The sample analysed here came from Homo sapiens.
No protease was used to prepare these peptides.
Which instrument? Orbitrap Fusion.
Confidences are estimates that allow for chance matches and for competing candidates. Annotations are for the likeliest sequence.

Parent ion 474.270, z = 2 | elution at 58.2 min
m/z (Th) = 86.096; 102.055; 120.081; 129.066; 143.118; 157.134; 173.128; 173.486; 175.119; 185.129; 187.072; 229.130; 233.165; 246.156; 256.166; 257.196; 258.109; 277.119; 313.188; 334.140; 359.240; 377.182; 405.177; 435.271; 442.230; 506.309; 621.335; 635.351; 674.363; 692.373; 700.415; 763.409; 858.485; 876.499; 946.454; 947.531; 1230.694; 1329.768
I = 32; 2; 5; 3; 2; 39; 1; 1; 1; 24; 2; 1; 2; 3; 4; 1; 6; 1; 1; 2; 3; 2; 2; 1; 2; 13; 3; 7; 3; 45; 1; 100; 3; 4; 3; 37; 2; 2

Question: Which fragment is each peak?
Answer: y2 = 246.156 | y3 = 359.240 | y4 = 506.309 | y5 = 635.351 | y6 = 692.373 | y7 = 763.409 | y8 = 876.499 | b2 = 185.129 | b3 = 256.166 | b4 = 313.188 | b5 = 442.230 | b8 = 858.485 | y2-NH3 = 229.130 | y6-H2O = 674.363 | a2 = 157.134 | precursor = 947.531 | AG internal = 129.066 | GE internal = 187.072 | AGE internal = 258.109 | EF internal = 277.119 | GEF internal = 334.140 | AGEF internal = 405.177 | L/I immonium = 86.096 | E immonium = 102.055 | F immonium = 120.081

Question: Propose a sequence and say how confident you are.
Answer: ALAGEFIRA (0.99)

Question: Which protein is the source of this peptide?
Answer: Endoplasmic reticulum resident protein 29 (ERP29, P30040), residues 163 to 171.

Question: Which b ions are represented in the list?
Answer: b2, b3, b4, b5 and b8.

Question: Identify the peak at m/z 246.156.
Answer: Ion y2 is the peak at m/z 246.156: the last 2 residues (RA), charge 1+.

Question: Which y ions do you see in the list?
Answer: y2, y3, y4, y5, y6, y7 and y8.